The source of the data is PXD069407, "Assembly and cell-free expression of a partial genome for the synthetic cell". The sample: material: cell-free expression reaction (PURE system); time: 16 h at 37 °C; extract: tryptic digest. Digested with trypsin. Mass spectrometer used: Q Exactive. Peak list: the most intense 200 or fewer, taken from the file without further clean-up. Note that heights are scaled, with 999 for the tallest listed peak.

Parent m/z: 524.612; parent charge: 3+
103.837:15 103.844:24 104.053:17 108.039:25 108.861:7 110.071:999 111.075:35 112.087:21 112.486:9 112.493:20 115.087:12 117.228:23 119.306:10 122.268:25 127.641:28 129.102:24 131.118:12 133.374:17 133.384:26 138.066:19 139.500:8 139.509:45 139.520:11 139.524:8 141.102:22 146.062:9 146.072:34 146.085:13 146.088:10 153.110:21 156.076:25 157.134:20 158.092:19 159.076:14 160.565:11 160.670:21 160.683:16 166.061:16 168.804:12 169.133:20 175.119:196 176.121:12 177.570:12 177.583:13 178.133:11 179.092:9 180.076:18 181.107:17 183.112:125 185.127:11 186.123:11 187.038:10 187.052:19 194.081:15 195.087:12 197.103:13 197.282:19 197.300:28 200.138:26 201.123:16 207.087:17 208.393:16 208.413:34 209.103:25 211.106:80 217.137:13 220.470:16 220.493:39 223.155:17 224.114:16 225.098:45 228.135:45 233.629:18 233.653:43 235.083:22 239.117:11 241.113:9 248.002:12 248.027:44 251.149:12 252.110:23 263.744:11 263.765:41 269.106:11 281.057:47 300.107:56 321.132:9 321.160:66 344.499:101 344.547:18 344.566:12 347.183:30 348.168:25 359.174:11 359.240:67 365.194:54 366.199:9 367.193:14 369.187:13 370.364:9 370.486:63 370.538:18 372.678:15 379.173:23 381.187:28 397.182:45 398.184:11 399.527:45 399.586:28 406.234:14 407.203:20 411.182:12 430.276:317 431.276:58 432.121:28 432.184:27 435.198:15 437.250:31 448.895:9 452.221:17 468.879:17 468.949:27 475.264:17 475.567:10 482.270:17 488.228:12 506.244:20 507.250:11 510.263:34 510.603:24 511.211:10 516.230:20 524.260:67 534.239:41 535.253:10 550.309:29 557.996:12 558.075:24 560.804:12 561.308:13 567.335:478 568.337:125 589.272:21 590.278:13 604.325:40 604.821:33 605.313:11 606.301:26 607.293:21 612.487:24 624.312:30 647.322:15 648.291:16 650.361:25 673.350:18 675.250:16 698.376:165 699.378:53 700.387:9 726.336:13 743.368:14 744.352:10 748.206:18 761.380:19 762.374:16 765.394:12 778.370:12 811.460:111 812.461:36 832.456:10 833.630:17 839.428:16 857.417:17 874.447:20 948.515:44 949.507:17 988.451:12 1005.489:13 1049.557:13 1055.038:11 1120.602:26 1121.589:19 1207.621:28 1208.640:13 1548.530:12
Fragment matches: 175.119: y1 +R | 359.240: y3 +AL | 430.276: y4 +A | 567.335: y5 +H | 698.376: y6 +M | 811.460: y7 +L | 406.234: y7^2+ | 948.515: y8 +H | 1049.557: y9 +T | 1120.602: y10 +A | 560.804: y10^2+ | 1207.621: y11 +S | 604.325: y11^2+ | 228.135: b2 +LN | 365.194: b3 +H | 452.221: b4 +S | 624.312: b6 +AT | 761.380: b7 +H | 381.187: b7^2+ | 874.447: b8 +L | 1005.489: b9 +M | 607.293: b11^2+ +HA | 158.092: y1-NH3 | 550.309: y5-NH3 | 211.106: b2-NH3 | 347.183: b3-H2O | 348.168: b3-NH3 | 435.198: b4-NH3 | 506.244: b5-NH3 | 606.301: b6-H2O | 743.368: b7-H2O | 744.352: b7-NH3 | 372.678: b7-NH3^2+ | 857.417: b8-NH3 | 988.451: b9-NH3 | 200.138: a2 | 157.134: AL-CO internal | 159.076: SA internal | 181.107: HA-CO internal | 185.127: AL internal | 197.103: HS-CO internal | 207.087: HS-H2O internal | 209.103: HA internal | 223.155: HL-CO internal | 224.114: NH-CO internal | 225.098: HS internal | 241.113: MH-CO internal | 251.149: HL internal | 252.110: NH internal | 269.106: MH internal | 397.182: HSAT internal | 411.182: MHAA internal | 104.053: imm M | 110.071: imm H | 112.087: imm R-NH3 | 111.075: imm H isotope | 176.121: y1 isotope | 366.199: b3 isotope | 398.184: HSAT internal isotope | 431.276: y4 isotope | 507.250: b5-NH3 isotope | 561.308: y10^2+ isotope | 568.337: y5 isotope | 604.821: y11^2+ isotope | 699.378: y6 isotope | 700.387: y6 2nd isotope | 812.461: y7 isotope
Call: LNHSATHLMHAALR
Estimated confidence: firm, 99%
Modified residues: none
Monoisotopic mass: 1570.8151 Da
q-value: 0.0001
From protein: Alanine--tRNA ligase (alaS, Q8X3W8)
Protein positions: 562-575
Order not shown by the fragments: L1-N2, A12-L13